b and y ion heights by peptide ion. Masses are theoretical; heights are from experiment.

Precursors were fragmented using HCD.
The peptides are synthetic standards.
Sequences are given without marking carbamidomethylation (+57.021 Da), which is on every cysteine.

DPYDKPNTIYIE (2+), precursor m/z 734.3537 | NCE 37
148.06 69 y1
213.09 69 b2
261.14 100 y2
376.15 72 b3
424.21 7 y3
466.21 21 b8^2+
491.18 83 b4
604.29 4 b10^2+
619.27 46 b5
830.37 12 b7
931.42 95 b8
1044.50 55 b9
1092.56 8 y9
1207.56 17 b10

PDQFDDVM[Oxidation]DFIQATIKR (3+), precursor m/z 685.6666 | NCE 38
175.12 51 y1
213.09 30 b2
303.21 11 y2
341.15 36 b3
416.30 10 y3
488.21 11 b4
517.35 22 y4
588.38 51 y5
603.24 21 b5
716.44 100 y6
718.27 40 b6
817.34 14 b7
829.53 50 y7
976.59 18 y8
1079.40 18 b9
1091.62 23 y9
1238.66 5 y10

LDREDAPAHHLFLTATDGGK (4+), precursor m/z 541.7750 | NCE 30
147.11 24 y1
204.13 6 y2
261.16 32 y3
274.64 5 y6^2+
376.18 20 y4
419.21 7 b11^3+
468.23 11 b12^3+
477.23 58 y5
488.92 7 y14^3+
503.24 7 b9^2+
514.26 13 b4
539.61 16 b14^3+
548.27 65 y6
563.29 9 b15^3+
571.77 63 b10^2+
628.31 89 b11^2+
629.29 46 b5
635.31 15 b17^3+
649.32 81 y7
684.34 9 y19^3+
700.33 29 b6
701.85 100 b12^2+
732.88 8 y14^2+
758.39 24 b13^2+
762.40 24 y8
1005.47 11 b9

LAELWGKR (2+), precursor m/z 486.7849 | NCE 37
175.12 44 y1
185.13 76 b2
273.66 7 y4^2+
303.21 6 y2
314.17 37 b3
330.20 9 y5^2+
360.24 51 y3
394.72 4 y6^2+
427.26 2 b4
430.24 12 y7^2+
546.31 100 y4
613.33 1 b5
659.40 71 y5
670.36 1 b6
788.44 82 y6
859.48 61 y7

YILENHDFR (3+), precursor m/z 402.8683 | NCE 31
175.12 18 y1
277.15 5 b2
287.64 17 y4^2+
322.19 100 y2
344.66 20 y5^2+
409.18 12 y6^2+
437.21 21 y3
465.73 29 y7^2+
522.27 3 y8^2+
574.27 20 y4
688.32 45 y5
817.36 33 y6
930.44 8 y7

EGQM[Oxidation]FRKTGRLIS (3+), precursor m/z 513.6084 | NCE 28
106.05 20 y1
187.07 7 b2
219.13 2 y2
315.13 7 b3
323.70 7 y6^2+
387.75 5 y7^2+
447.22 5 b7^2+
462.17 3 b4
465.80 44 y8^2+
497.74 5 b8^2+
539.33 100 y9^2+
545.34 32 y5
612.85 78 y10^2+
646.39 42 y6
676.88 41 y11^2+
705.39 63 y12^2+
717.39 5 b12^2+
774.48 10 y7

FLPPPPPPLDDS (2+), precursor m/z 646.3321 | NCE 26
106.05 28 y1
221.08 77 y2
261.16 58 b2
336.10 26 y3
358.21 13 b3
455.27 34 b4
546.24 37 y5
552.32 48 b5
643.29 67 y6
649.37 37 b6
740.35 64 y7
746.42 23 b7
837.40 100 y8
843.48 5 b8
934.45 34 y9
956.56 7 b9
1031.50 58 y10

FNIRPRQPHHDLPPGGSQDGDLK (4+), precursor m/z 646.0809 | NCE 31
147.11 7 y1
260.20 15 y2
432.25 5 y4
466.91 46 b11^3+
487.23 15 y10^2+
504.60 35 b12^3+
535.76 81 y11^2+
536.96 27 b13^3+
547.27 6 y5
573.82 7 b9^2+
642.35 6 b10^2+
675.33 3 y6
699.86 99 b11^2+
756.40 100 b12^2+
762.36 5 y7
804.93 5 b13^2+
819.38 4 y8
876.41 17 y9
910.48 5 b16^2+
973.46 37 y10
1070.51 4 y11

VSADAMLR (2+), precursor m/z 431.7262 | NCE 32
175.12 31 y1
187.11 21 b2
288.20 7 y2
419.24 8 y3
490.28 60 y4
605.31 37 y5
676.34 71 y6
763.38 100 y7

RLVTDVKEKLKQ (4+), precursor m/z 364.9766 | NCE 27
138.09 1 y2^2+
147.08 22 y1
185.13 1 b3^2+
194.63 1 y3^2+
235.66 1 b4^2+
258.50 1 y6^3+
258.68 1 y4^2+
270.19 100 b2
275.17 10 y2
291.52 23 y7^3+
323.20 1 y5^2+
329.87 2 y8^3+
357.22 2 b9^3+
363.55 8 y9^3+
369.26 57 b3
387.25 26 y6^2+
388.26 6 y3
394.91 1 b10^3+
436.78 32 y7^2+
437.61 2 b11^3+
470.31 3 b4
494.30 28 y8^2+
516.35 5 y4
535.32 1 b9^2+
544.82 30 y9^2+
585.34 22 b5
591.86 1 b10^2+
594.35 1 y10^2+
645.39 10 y5
684.40 1 b6
773.49 9 y6
872.56 1 y7
941.54 1 b8
987.58 1 y8